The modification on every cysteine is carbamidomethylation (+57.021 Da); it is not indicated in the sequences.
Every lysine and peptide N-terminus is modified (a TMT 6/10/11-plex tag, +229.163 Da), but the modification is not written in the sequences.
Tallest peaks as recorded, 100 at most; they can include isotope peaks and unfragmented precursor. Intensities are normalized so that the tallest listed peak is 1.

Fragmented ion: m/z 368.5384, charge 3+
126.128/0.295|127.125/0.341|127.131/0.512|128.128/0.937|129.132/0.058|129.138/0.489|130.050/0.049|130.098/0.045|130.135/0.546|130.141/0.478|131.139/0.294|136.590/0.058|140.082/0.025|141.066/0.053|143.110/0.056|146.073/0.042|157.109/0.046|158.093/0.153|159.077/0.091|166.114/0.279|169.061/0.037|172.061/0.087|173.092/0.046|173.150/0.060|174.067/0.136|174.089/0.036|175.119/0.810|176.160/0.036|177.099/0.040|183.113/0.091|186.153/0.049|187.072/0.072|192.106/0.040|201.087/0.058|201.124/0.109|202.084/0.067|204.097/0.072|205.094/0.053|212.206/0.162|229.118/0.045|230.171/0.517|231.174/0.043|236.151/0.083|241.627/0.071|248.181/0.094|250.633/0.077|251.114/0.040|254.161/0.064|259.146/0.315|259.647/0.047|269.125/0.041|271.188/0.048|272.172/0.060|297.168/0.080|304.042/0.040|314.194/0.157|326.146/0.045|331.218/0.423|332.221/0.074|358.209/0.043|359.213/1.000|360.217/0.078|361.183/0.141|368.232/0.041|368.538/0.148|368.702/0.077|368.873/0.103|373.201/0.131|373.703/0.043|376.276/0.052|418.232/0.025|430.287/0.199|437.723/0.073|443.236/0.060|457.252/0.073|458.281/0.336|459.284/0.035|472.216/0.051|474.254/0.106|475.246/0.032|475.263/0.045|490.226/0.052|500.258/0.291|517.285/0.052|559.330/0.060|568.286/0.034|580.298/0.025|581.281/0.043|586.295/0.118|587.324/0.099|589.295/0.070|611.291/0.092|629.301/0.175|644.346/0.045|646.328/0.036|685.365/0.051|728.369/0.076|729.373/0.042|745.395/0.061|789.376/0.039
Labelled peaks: 175.12 = y1, 331.22 = y2, 166.11 = y2²⁺, 517.29 = y4, 259.15 = y4²⁺, 646.33 = y5, 745.40 = y6, 373.20 = y6²⁺, 359.21 = b1, 458.28 = b2, 587.32 = b3, 644.35 = b4, 157.11 = y1-H2O, 158.09 = y1-NH3, 314.19 = y2-NH3, 443.24 = y3-NH3, 500.26 = y4-NH3, 250.63 = y4-NH3²⁺, 629.30 = y5-NH3, 728.37 = y6-NH3, 430.29 = a2, 559.33 = a3, 368.54 = parent³⁺, 159.08 = EG-CO internal, 169.06 = EG-H2O internal, 187.07 = EG internal, 201.12 = VE-CO internal, 229.12 = VE internal, 472.22 = EGER internal, 230.17 = intact tag, 126.13 = reporter ion, 127.13 = reporter ion, 127.13 = reporter ion, 128.13 = reporter ion, 129.13 = reporter ion, 129.14 = reporter ion, 130.14 = reporter ion, 130.14 = reporter ion, 131.14 = reporter ion, 231.17 = intact tag 13C, 259.65 = y4²⁺ 13C, 332.22 = y2 13C, 360.22 = b1 13C, 368.87 = parent³⁺ 13C, 373.70 = y6²⁺ 13C, 459.28 = b2 13C, 729.37 = y6-NH3 13C
Potential peptides: {"EVEGERR": "secure"}
Modified residues: only the fixed ones; Molecular formula: C42[13C]4H79N14[15N]O16; Calculated mass: 1102.5934 Da; Precursor error: -0.0 ppm; Measured neutral mass: 1102.593 Da; Stretches of unproven order: none

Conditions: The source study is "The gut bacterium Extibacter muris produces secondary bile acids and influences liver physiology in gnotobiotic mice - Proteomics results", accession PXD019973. Biological source: Mus musculus. The sample: material: liver. The sample was digested using trypsin. Mass spectrometer: Q Exactive HF.